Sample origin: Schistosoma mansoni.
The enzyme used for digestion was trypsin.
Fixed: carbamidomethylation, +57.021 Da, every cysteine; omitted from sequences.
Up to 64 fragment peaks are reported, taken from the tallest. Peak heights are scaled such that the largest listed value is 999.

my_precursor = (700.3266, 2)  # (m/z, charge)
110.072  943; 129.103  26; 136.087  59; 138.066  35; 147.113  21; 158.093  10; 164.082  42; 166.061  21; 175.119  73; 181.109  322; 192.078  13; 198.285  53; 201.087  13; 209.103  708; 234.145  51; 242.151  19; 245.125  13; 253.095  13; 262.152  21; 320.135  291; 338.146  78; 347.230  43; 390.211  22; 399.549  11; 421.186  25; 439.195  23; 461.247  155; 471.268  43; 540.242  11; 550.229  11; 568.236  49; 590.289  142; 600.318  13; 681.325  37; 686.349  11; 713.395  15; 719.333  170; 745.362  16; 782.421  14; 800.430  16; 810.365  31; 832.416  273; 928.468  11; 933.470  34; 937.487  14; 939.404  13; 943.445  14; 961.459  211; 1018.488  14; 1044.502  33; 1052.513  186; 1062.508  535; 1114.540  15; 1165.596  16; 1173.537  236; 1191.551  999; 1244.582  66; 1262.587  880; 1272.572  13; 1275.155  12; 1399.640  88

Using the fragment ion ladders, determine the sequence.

From precursor m/z 700.3266 and charge 2+, the neutral mass comes to 1398.639 Da.

y series read C-terminus first; origin at water plus a proton (19.018):
y1 175.119: +156.101 = R
y2 262.152: +87.033 = S
y3 390.211: +128.059 = Q
y4 461.247: +71.036 = A
y5 590.289: +129.042 = E
y6 719.333: +129.044 = E
y7 832.416: +113.083 = L/I
y8 961.459: +129.043 = E
y9 1062.508: +101.049 = T
y10 1191.551: +129.043 = E
y11 1262.587: +71.036 = A
From the end of the y ladder to the whole peptide (MH+): 137.06 = H

b series, read from the N-terminus, starting from a proton (1.007):
b2 209.103: +208.096 = a gap (could be A + H, in either order)
b3 338.146: +129.043 = E
b4 439.195: +101.049 = T
b5 568.236: +129.041 = E
b6 681.325: +113.089 = L/I
b7 810.365: +129.040 = E
b8 939.404: +129.039 = E

HAETELEEAQSR is the matched peptide, and its calculated mass is 1398.638 Da. Note that the steps do not separate L from I.

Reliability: very strong
Identified fragments: 175.119 (y1) | 262.152 (y2) | 390.211 (y3) | 461.247 (y4) | 590.289 (y5) | 719.333 (y6) | 832.416 (y7) | 961.459 (y8) | 1062.508 (y9) | 1191.551 (y10) | 1262.587 (y11) | 209.103 (b2) | 338.146 (b3) | 439.195 (b4) | 568.236 (b5) | 681.325 (b6) | 810.365 (b7) | 939.404 (b8) | 158.093 (y1-NH3) | 245.125 (y2-NH3) | 943.445 (y8-H2O) | 1044.502 (y9-H2O) | 1173.537 (y10-H2O) | 1244.582 (y11-H2O) | 320.135 (b3-H2O) | 421.186 (b4-H2O) | 550.229 (b5-H2O) | 181.109 (a2) | 540.242 (a5) | 1399.640 (precursor) | 201.087 (int AE) | 110.072 (Imm-H)
Probably co-isolated: KRADELSHDLSK (2+, m/z 699.87): 147.113 (y1) | 234.145 (y2) | 347.230 (y3) | 471.268 (b4) | 686.349 (y6) | 713.395 (b6) | 800.430 (b7) | 928.468 (y8) | 937.487 (b8) | 1052.513 (b9) | 1114.540 (y10) | 1165.596 (b10)